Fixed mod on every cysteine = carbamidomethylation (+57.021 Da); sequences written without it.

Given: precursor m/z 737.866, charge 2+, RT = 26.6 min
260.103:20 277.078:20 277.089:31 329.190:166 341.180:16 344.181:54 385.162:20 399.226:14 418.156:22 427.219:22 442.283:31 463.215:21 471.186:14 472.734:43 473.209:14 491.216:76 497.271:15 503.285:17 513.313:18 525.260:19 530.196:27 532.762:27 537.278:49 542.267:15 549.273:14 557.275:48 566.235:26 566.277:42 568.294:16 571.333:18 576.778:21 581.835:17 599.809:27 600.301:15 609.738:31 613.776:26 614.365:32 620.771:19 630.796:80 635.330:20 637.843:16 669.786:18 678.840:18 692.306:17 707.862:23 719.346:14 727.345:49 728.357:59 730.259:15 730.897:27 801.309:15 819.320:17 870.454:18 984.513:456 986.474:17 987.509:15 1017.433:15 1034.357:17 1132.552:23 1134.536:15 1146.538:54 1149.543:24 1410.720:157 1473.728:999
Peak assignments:
- 329.190: y3
- 344.181: b3
- 427.219: b4-64
- 442.283: y4
- 473.209: b4-18
- 491.216: b4
- 513.313: y5
- 557.275: y11-18^2+
- 566.277: y11^2+
- 614.365: y6
- 630.796: y12^2+
- 984.513: y10
- 1146.538: b11
Proposed sequence: TLEM[Oxidation]PSADTALPGR
Estimated confidence: 0.99
Close rivals: none
Mods: oxidation on M4; Formula: C61H103N17O23S; Matched intensity: 33%; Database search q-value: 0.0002; From protein: Peptide methionine sulfoxide reductase MsrA 1 (msrA1, Q9A9I6); Stretches of unproven order: T1-L2, P5-D8, P12-R14

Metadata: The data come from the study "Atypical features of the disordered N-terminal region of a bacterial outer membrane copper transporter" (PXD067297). Taxon: Caulobacter vibrioides NA1000. Sample conditions: strain: NA1000; medium: PYE. Protein digestion was performed with trypsin. Instrument: timsTOF Pro.